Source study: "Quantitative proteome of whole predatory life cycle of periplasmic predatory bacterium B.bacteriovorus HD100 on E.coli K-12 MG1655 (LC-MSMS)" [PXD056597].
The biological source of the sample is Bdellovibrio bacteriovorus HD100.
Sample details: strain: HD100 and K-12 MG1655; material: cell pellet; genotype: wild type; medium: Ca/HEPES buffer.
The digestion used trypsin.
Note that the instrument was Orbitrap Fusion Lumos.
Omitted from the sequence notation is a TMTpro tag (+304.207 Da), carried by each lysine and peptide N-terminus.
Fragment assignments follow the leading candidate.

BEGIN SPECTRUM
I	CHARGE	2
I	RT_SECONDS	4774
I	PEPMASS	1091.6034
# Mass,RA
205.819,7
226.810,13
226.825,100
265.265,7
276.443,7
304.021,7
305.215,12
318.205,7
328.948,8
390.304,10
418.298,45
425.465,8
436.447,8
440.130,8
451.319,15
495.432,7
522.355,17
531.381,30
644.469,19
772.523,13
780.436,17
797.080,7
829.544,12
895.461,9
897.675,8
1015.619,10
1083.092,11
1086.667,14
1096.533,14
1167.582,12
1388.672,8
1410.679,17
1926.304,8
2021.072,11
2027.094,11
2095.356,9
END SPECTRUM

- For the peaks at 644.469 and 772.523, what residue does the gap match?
  Between the peaks lies a gap of 128.054, matching glutamine (Q), for which the residue mass is 128.059.

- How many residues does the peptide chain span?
  Peptide length = 14 residues.

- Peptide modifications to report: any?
  None.

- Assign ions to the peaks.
  y1 = 451.319 | y2 = 522.355 | y4 = 780.436 | y5 = 895.461 | y7 = 1096.533 | y8 = 1167.582 | y10 = 1410.679 | b1 = 418.298 | b2 = 531.381 | b3 = 644.469 | b4 = 772.523 | b5 = 829.544 | b6 = 1015.619 | b7 = 1086.667 | a1 = 390.304 | precursor-NH3^2+ = 1083.092 | tag ion = 305.215

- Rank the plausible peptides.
  IILQGWANSDEEAK (confident, 99%)

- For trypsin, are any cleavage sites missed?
  None.

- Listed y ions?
  y1, y2, y4, y5, y7, y8 and y10.

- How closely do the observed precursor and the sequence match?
  A theoretical m/z of 1091.6036 puts the error at -0.2 ppm.

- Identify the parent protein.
  Putative pilus assembly transmembrane protein (PilQ, Q6MRH2), residues 211 to 224.